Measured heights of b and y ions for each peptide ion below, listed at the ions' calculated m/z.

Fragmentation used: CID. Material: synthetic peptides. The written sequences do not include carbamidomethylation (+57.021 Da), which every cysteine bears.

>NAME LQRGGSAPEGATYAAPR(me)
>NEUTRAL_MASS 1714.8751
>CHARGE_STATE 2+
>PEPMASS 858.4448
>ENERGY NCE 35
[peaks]
    1527.755:10 (b_16)
    1430.702:85 (b_15)
    1359.665:19 (b_14)
    1318.639:58 (y_14)
    1288.628:6 (b_13)
    1261.617:10 (y_13)
    1204.596:11 (y_12)
    1125.565:7 (b_12)
    1117.564:23 (y_11)
    1046.526:100 (y_10)
    1024.517:13 (b_11)
    953.480:6 (b_10)
    949.474:7 (y_9)
    896.458:69 (b_9)
    820.431:86 (y_8)
    801.903:8 (y_16++)
    767.416:4 (b_8)
    764.381:2 (b_16++)
    763.410:6 (y_7)
    737.873:32 (y_15++)
    715.855:3 (b_15++)
    692.373:12 (y_6)
    680.336:4 (b_14++)
    670.363:24 (b_7)
    659.823:2 (y_14++)
    644.818:4 (b_13++)
    631.312:1 (y_13++)
    602.801:1 (y_12++)
    599.326:8 (b_6)
    591.325:7 (y_5)
    563.286:4 (b_12++)
    559.285:3 (y_11++)
    523.767:2 (y_10++)
    512.762:2 (b_11++)
    512.294:5 (b_5)
    477.244:3 (b_10++)
    455.272:2 (b_4)
    448.733:2 (b_9++)
    428.262:3 (y_4)
    410.719:4 (y_8++)
    398.251:18 (b_3)
    384.212:3 (b_8++)
    357.224:4 (y_3)
    286.187:4 (y_2)
    242.150:1 (b_2)
//

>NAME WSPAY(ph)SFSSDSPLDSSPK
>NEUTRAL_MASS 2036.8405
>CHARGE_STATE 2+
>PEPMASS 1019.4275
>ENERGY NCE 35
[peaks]
    1794.689:1 (b_16)
    1764.736:1 (y_16)
    1707.657:3 (b_15)
    1620.625:4 (b_14)
    1596.646:4 (y_14)
    1505.599:1 (b_13)
    1353.617:17 (y_13)
    1295.462:3 (b_11)
    1266.585:8 (y_12)
    1208.430:8 (b_10)
    1119.516:14 (y_11)
    1093.403:1 (b_9)
    1032.484:9 (y_10)
    1006.371:2 (b_8)
    945.452:6 (y_9)
    926.388:4 (y_17++)
    919.339:3 (b_7)
    882.872:100 (y_16++)
    830.425:15 (y_8)
    798.827:1 (y_14++)
    772.270:1 (b_6)
    743.393:9 (y_7)
    685.238:4 (b_5)
    646.341:2 (y_6)
    633.796:3 (y_12++)
    533.257:3 (y_5)
    418.230:3 (y_4)
    331.198:1 (y_3)
//

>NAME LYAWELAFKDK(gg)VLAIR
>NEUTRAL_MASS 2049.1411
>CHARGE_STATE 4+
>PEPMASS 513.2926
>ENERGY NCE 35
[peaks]
    851.986:1 (y_13++)
    847.435:2 (b_7)
    789.919:2 (b_12++)
    776.398:8 (b_6)
    758.946:11 (y_12++)
    740.385:2 (b_11++)
    694.425:11 (y_11++)
    663.314:13 (b_5)
    646.360:16 (y_15+++)
    637.883:37 (y_10++)
    619.316:3 (b_10++)
    602.364:38 (y_9++)
    592.005:100 (y_14+++)
    588.322:1 (b_14+++)
    571.393:6 (y_5)
    568.326:9 (y_13+++)
    564.643:2 (b_13+++)
    534.271:1 (b_4)
    528.830:5 (y_8++)
    506.300:3 (y_12+++)
    493.926:23 (b_11+++)
    472.324:21 (y_4)
    464.782:2 (y_7++)
    463.286:8 (y_11+++)
    425.591:8 (y_10+++)
    407.269:6 (y_6++)
    401.912:4 (y_9+++)
    359.240:10 (y_3)
    352.889:2 (y_8+++)
    348.192:3 (b_3)
    288.203:3 (y_2)
    286.200:2 (y_5++)
    277.155:12 (b_2)
    236.666:2 (y_4++)
    175.119:2 (y_1)
//

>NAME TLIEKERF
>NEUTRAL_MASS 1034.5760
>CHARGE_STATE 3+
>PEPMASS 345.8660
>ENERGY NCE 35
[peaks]
    467.771:14 (y_7++)
    457.266:7 (b_4)
    451.230:1 (y_3)
    435.756:3 (b_7++)
    411.229:100 (y_6++)
    328.223:12 (b_3)
    322.187:4 (y_2)
    290.166:3 (y_4++)
    215.139:18 (b_2)
    166.086:5 (y_1)
//

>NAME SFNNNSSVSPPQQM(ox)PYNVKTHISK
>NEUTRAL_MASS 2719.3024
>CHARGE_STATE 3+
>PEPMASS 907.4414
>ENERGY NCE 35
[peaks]
    1534.659:2 (b_14)
    1287.606:4 (b_23++)
    1244.090:9 (b_22++)
    1187.548:9 (b_21++)
    1186.658:15 (y_10)
    1131.506:3 (b_11)
    1129.565:13 (y_20++)
    1089.605:2 (y_9)
    1072.544:31 (y_19++)
    1034.454:2 (b_10)
    1029.028:34 (y_18++)
    985.512:22 (y_17++)
    937.401:27 (b_9)
    935.978:72 (y_16++)
    926.542:3 (y_8)
    892.462:100 (y_15++)
    850.369:8 (b_8)
    843.935:26 (y_14++)
    812.499:7 (y_7)
    795.409:14 (y_13++)
    751.301:4 (b_7)
    731.380:2 (y_12++)
    713.430:6 (y_6)
    667.350:6 (y_11++)
    664.269:4 (b_6)
    593.833:14 (y_10++)
    585.336:5 (y_5)
    577.237:4 (b_5)
    545.306:2 (y_9++)
    463.194:2 (b_4)
//